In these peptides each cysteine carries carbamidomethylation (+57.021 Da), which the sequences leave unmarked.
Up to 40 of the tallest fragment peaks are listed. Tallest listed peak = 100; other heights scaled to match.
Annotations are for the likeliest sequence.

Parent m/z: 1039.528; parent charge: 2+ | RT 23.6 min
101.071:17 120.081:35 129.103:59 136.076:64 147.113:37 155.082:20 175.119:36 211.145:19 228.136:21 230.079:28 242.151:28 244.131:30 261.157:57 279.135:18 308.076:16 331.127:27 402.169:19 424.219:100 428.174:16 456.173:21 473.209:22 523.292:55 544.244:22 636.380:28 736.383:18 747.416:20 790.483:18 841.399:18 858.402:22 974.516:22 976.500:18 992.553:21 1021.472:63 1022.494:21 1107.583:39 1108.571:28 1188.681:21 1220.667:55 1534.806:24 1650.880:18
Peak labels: y1+ +K = 147.113, y2+ +N = 261.157, y3+ +Y = 424.219, y4+ +V = 523.292, y5+ +L = 636.380, y8+ +DLQ = 992.553, y9+ +D = 1107.583, y10+ +I = 1220.667, y13+ +SNL = 1534.806, b3+ +AAT = 244.131, b5+ +DN = 473.209, b6+ +A = 544.244, b9+ +SNL = 858.402, y1-H2O+ = 129.103, y6-NH3+ = 747.416, y8-H2O+ = 974.516, b5-NH3+ = 456.173, NL internal = 228.136, DN internal = 230.079, LQ internal = 242.151, TDN internal = 331.127, ATDN internal = 402.169, immonium Q = 101.071, immonium Y = 136.076
Match: AATDNASNLIDDLQLVYNK
Conf.: 99%
Modified residues: none | Chemical formula: C89H144N24O33 | Theoretical neutral mass: 2077.0328 Da | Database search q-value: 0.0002 | Source protein: ATP synthase gamma chain (atpG, Q9KNH4) | Residues: 250-268 | Order not fixed by the main ion series: A1-T3, D4-N5, S7-L9, D12-Q14

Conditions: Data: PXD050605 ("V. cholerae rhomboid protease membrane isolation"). Sample source (organism): Vibrio cholerae O1 biovar El Tor str. N16961. Cells lysed by French Press, membranes pelleted by ultracentrifugation, SDS-PAGE gel cut into 10 bands, in-gel trypsin digestion, nanoLC-MS/MS on Orbitrap Fusion Lumos, data-dependent acquisition. Experimental condition: strain: N16961; material: membrane fraction; fraction: gel band 10. Enzymatic digestion was performed using trypsin. Measured on Orbitrap Fusion Lumos.